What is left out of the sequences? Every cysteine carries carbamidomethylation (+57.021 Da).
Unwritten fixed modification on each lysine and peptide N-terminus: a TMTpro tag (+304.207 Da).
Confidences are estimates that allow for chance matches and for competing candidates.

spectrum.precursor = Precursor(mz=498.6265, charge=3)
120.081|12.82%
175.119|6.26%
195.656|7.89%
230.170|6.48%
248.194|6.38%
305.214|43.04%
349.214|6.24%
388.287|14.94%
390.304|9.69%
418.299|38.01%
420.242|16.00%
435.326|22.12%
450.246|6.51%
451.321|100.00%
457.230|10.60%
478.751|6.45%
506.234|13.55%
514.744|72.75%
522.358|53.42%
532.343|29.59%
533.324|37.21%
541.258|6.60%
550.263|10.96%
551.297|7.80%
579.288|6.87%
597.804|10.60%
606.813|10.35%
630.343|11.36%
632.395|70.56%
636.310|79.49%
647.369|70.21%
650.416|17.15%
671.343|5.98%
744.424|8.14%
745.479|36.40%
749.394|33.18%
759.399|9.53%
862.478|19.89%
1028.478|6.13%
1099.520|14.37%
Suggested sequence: DLVLLGEQFR (confidence 99%)
Mods: only the fixed ones
Formula: C62[13C]7H113N15[15N]2O19
Mass error: +0.2 ppm
Intensity explained: 39%
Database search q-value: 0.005
Species: Mus musculus
Residues the ladder does not order: Q8-F9
Peak assignments:
175.119	y1 +R
450.246	y3 +QF
579.288	y4 +E
636.310	y5 +G
749.394	y6 +L
862.478	y7 +L
420.242	b1 +D
533.324	b2 +L
632.395	b3 +V
745.479	b4 +L
120.081	F immonium
305.214	cleaved tag

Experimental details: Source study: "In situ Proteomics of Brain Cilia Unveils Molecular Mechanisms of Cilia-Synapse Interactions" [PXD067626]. Sample: Mus musculus. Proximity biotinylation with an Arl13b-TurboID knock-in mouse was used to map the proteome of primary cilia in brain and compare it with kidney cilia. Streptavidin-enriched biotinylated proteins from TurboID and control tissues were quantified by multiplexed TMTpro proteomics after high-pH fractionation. Recorded for this sample: extract: streptavidin-enriched biotinylated proteins; fraction: fraction 6. Digestion of the proteins employed trypsin. The fragments were produced by HCD.